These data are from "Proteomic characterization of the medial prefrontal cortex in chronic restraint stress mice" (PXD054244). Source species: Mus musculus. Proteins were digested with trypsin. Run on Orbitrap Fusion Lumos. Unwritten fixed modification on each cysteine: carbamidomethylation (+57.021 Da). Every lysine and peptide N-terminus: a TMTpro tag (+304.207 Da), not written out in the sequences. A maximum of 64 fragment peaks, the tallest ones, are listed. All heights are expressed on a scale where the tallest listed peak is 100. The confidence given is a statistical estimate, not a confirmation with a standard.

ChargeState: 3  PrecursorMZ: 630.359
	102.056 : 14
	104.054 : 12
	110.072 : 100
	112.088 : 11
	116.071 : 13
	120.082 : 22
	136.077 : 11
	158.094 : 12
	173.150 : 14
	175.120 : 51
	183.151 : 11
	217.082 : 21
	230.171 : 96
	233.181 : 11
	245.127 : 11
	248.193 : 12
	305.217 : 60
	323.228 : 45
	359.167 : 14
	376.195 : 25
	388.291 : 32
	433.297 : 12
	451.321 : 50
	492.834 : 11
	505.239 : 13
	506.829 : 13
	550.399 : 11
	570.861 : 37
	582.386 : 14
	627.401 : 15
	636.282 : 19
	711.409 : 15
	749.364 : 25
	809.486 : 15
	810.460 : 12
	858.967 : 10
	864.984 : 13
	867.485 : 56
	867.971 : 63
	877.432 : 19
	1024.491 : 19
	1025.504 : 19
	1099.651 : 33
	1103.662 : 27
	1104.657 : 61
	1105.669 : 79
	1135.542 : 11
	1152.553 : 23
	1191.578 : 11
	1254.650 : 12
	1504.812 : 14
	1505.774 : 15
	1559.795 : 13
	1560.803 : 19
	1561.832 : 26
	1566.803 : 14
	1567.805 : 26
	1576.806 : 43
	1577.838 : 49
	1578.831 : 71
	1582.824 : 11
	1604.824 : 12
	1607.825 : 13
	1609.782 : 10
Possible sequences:
  KQFQLMENSR [0.99]
Molecular formula: C70[13C]14H139N19[15N]4O23S; From protein: PALM2-AKAP2 fusion protein (Pakap, O54931); Organism: Mus musculus; Order not shown by the fragments: N8-S9
Fragment assignments:
175.120	y1
376.195	y3
505.239	y4
636.282	y5
749.364	y6
877.432	y7
1024.491	y8
1152.553	y9
433.297	b2++
506.829	b3++
570.861	b4++
627.401	b5++
158.094	y1-NH3
245.127	y2-NH3
359.167	y3-NH3
1135.542	y9-NH3
102.056	imm E
104.054	imm M
112.088	imm R-NH3
120.082	imm F
305.217	whole tag